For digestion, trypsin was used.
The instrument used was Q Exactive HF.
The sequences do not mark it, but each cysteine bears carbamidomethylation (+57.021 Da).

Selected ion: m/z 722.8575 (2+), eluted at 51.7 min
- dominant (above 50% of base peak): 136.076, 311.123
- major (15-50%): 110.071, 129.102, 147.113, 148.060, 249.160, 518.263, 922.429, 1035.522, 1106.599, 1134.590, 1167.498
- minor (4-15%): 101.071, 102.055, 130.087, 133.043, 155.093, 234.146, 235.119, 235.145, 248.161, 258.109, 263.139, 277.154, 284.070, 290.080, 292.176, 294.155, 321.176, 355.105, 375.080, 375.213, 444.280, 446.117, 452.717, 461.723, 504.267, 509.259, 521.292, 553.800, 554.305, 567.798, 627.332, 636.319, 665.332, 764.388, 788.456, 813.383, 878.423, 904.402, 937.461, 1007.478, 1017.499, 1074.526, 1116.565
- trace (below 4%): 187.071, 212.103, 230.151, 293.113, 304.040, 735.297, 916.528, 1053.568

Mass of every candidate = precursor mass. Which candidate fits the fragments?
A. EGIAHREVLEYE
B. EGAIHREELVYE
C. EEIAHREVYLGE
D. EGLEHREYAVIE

Option B: EGAIHREELVYE. Matched b and y fragment ions: 7 for A, 12 for B, 1 for C and 2 for D.

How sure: secure
Peaks accounted for:
mz,ion
136.076,Y immonium
311.123,y2
1134.590,b10
110.071,H immonium
518.263,b9^2
1035.522,b9
1106.599,a10
148.060,y1
922.429,b8
461.723,b8^2
258.109,b3
1074.526,y8
567.798,b10^2
509.259,b9-18^2
235.145,internal VY-28
263.139,internal VY
452.717,b8-18^2
937.461,y7
102.055,a1
293.113,y2-18
187.071,b2